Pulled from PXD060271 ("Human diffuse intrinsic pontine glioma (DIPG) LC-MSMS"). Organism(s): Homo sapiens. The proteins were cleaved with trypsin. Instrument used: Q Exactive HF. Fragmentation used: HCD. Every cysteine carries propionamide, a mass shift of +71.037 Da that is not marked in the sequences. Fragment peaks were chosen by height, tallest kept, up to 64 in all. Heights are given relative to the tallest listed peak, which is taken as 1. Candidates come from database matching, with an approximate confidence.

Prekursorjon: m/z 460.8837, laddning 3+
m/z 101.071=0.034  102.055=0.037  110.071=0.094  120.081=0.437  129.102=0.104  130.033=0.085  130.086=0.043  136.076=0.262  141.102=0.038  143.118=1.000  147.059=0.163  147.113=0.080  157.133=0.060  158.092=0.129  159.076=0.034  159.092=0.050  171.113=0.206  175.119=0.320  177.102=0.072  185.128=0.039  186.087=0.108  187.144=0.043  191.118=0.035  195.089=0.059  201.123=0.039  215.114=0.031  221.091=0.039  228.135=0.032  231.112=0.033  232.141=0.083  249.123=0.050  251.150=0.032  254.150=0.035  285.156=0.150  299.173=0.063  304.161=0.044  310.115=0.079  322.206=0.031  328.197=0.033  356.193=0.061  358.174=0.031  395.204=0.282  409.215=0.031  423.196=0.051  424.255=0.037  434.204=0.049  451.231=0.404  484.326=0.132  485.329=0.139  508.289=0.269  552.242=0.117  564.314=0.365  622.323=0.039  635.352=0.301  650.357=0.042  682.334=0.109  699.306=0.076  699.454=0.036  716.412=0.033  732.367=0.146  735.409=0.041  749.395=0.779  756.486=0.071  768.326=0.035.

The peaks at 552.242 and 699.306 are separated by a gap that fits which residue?
A difference of 147.064 is observed; it matches phenylalanine (F), residue mass 147.068.

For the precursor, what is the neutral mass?
Neutral mass: 1379.629 Da; formula: (m/z − 1.00728) × 3.

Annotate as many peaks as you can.
102.055 (immonium E), 110.071 (immonium H), 120.081 (immonium F), 136.076 (immonium Y), 158.092 (y1-NH3), 175.119 (y1), 195.089 (b2), 215.114 (y2-NH3), 232.141 (y2), 310.115 (b3), 395.204 (y3), 423.196 (b4), 508.289 (y4), 552.242 (b5), 682.334 (y5), 699.306 (b6)

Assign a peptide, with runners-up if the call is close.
{"GHDLEFCLYGR": "firm, 99%"}

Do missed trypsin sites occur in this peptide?
Missed sites: 0.

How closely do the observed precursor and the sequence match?
m/z (calc) = 460.8837; error = 0.0 ppm.

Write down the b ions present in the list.
b2, b3, b4, b5 and b6.

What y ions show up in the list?
y1, y2, y3, y4 and y5.